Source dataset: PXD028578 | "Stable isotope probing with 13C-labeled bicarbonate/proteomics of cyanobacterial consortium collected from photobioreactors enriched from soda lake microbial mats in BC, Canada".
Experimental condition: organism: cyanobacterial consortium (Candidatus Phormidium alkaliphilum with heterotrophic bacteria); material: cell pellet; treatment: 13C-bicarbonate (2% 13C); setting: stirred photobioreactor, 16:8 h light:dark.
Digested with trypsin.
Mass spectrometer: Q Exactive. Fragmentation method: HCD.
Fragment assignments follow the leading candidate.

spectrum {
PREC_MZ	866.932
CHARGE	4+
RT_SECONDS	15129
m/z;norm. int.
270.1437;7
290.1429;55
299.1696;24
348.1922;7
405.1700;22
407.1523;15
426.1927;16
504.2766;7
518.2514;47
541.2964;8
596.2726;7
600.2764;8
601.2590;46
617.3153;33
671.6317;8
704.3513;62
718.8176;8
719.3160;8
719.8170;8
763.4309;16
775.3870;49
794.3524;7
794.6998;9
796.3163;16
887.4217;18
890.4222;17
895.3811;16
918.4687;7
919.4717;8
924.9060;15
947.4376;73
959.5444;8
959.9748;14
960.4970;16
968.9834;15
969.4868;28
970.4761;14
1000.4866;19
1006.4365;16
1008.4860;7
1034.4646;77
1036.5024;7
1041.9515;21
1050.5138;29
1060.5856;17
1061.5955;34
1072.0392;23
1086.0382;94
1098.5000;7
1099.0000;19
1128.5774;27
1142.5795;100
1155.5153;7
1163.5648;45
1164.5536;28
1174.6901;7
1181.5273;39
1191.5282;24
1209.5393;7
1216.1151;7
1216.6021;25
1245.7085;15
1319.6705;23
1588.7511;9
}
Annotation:
1142.5795 → b19++
1086.0382 → b18++
1034.4646 → y10
947.4376 → y9
704.3513 → y6
290.1429 → y2
775.3870 → y7
518.2514 → y4
1181.5273 → y11
617.3153 → y5
1050.5138 → b17++
969.4868 → b16++ isotope
1128.5774 → y20-H2O++
1191.5282 → b10
1072.0392 → y19-H2O++
405.1700 → y3
890.4222 → y8
407.1523 → internal-FSGD
968.9834 → b16++
959.9748 → b16-H2O++
1216.1151 → b20++
918.4687 → b15++
596.2726 → b10++
Top hit: MAAC[Carbamidomethyl]LRDMEIILRYVTYAIFSGDASVLDDR
Posterior probability: 99%
Modified residues: carbamidomethylation on C4
Formula: C151H242N40O47S3
Bond coverage: 15 of 29
Residues the ladder does not order: M1-I10, I11-V15, D29-R30